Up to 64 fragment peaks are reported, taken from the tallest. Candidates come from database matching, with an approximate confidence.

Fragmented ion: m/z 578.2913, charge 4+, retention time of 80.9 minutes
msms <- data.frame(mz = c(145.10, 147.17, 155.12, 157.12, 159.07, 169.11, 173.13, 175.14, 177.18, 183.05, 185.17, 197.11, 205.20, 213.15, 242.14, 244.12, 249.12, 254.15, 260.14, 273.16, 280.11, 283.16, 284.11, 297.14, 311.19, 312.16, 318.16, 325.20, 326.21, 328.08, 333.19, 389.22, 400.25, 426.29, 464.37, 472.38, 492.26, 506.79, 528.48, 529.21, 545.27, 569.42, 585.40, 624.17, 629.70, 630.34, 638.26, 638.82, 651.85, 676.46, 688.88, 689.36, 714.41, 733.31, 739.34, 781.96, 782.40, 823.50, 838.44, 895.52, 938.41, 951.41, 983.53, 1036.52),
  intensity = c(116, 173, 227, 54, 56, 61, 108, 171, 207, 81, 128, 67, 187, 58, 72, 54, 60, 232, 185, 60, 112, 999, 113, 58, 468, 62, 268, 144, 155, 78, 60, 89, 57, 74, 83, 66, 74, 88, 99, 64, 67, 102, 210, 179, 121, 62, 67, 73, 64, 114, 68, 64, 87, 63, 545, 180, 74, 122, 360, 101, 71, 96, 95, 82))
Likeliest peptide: FYLPGVAPHEYANHEPVEIK [confident, 99%]
Mods: none
Calculated monoisotopic mass: 2309.1481 Da
Protein's organism: Prymnesium parvum
Precursor neutral mass: 2309.136 Da
Peptide ends: one end was not made by the enzyme
Order not shown by the fragments: F1-Y2, L3-P4, G5-A7, H9-Y11, A12-N13, P16-V17
Assigned peaks: 147.17 -> y1 +K, 260.14 -> y2 +I, 389.22 -> y3 +E, 585.40 -> y5 +PV, 714.41 -> y6 +E, 426.29 -> y7²⁺ +H, 1036.52 -> y9 +AN, 733.31 -> y12²⁺ +HEY, 781.96 -> y13²⁺ +P, 895.52 -> y16²⁺ +GVA, 311.19 -> b2 +FY, 242.14 -> y2-H2O, 283.16 -> a2

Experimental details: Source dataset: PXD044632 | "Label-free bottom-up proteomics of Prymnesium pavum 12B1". The sample originates from Prymnesium parvum. Experimental condition: strain: 12B1; material: lyophilized cell pellet; extract: tryptic peptides (urea/SDS lysate). Enzyme: trypsin. The instrument was Orbitrap Fusion, and the fragmentation method was HCD. Expect fragment mass errors of up to 0.5 m/z.